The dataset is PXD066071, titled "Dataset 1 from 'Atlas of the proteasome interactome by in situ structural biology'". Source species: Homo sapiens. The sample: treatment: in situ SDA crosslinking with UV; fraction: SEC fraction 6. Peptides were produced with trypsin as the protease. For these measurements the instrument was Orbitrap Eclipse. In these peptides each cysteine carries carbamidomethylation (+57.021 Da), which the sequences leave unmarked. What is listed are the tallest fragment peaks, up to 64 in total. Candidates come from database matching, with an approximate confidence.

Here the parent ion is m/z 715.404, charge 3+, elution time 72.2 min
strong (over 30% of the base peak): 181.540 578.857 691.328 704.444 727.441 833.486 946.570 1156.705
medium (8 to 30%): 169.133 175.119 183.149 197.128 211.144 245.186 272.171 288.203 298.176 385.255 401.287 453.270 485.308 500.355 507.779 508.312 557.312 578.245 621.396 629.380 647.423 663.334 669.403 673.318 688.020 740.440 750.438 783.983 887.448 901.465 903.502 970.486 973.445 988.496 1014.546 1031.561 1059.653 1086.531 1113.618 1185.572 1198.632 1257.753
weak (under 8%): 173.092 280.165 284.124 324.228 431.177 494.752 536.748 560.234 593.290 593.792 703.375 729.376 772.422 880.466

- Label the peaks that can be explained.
  169.133 int(PV-CO) | 173.092 b2 | 175.119 y1 | 183.149 int(LP-CO) | 197.128 int(PV) | 211.144 int(LP) | 280.165 int(PVT-H2O) | 284.124 b3-H2O | 288.203 y2 | 298.176 int(PVT) | 324.228 int(PIL) | 401.287 y3 | 431.177 b4 | 453.270 int(PILE) | 500.355 y4 | 508.312 int(PVTPI) | 560.234 b5-H2O | 578.245 b5 | 578.857 y10^2+ | 621.396 int(PVTPIL) | 629.380 y11^2+ | 647.423 y5 | 663.334 a6 | 673.318 b6-H2O | 691.328 b6 | 704.444 y6 | 727.441 y13^2+ | 783.983 y14^2+ | 833.486 y7 | 887.448 b8 | 946.570 y8 | 970.486 b9-H2O | 988.496 b9 | 1059.653 y9 | 1156.705 y10 | 1198.632 b11 | 1257.753 y11

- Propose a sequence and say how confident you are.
  1. ATEEFLPVTPILEGFVILR | almost certain

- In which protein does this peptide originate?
  26S proteasome non-ATPase regulatory subunit 2 (PSMD2, Q13200), residues 883 to 901.

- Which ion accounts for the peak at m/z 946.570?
  You are looking at y8 at m/z 946.570, which corresponds to the last 8 residues (LEGFVILR), charge 1+.

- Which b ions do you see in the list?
  b2, b4, b5, b6, b8, b9 and b11.

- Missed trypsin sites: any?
  None present.